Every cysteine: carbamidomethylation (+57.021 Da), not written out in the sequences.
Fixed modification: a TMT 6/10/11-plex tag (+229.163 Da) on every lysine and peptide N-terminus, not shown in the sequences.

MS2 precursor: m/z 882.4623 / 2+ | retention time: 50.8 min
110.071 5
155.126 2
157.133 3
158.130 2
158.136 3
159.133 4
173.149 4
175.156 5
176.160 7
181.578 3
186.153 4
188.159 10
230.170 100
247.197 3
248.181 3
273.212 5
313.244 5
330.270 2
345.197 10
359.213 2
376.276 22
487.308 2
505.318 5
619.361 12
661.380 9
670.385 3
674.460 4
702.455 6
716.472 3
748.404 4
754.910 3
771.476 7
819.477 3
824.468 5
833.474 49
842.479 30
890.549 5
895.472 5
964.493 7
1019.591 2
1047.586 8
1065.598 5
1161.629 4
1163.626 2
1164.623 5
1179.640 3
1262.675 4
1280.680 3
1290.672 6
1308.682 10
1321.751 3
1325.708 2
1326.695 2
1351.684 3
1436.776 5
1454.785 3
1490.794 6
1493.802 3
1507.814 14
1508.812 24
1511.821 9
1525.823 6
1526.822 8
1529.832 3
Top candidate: DKS[+79.9663]FENEK - 99%
PTMs: phosphorylation on S3
Elemental formula: C66[13C]12H126N14[15N]3O26P
Precursor error: -0.6 ppm
Intensity explained: 52%
Cleavages seen: 7 of 7
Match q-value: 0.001
Protein's organism: Plasmodium falciparum
Annotation: 230.170 -> cleaved tag; 833.474 -> p-98^2; 376.276 -> y1; 619.361 -> y3; 345.197 -> b1; 661.380 -> y7-98^2; 1047.586 -> b5-98; 964.493 -> y6-98; 771.476 -> b3-98; 1290.672 -> b7-98; 702.455 -> b2; 505.318 -> y2; 895.472 -> y5; 674.460 -> a2; 1161.629 -> b6-98; 748.404 -> y4; 1321.751 -> y7-98; 487.308 -> y2-18

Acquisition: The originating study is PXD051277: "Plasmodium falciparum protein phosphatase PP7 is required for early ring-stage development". Origin (species): Plasmodium falciparum 3D7. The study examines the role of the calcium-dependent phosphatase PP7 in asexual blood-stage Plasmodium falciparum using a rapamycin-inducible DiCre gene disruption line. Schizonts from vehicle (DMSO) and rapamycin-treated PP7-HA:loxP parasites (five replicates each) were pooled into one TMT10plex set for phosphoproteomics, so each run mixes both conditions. The digesting enzyme was trypsin. Instrument: Orbitrap Eclipse, HCD.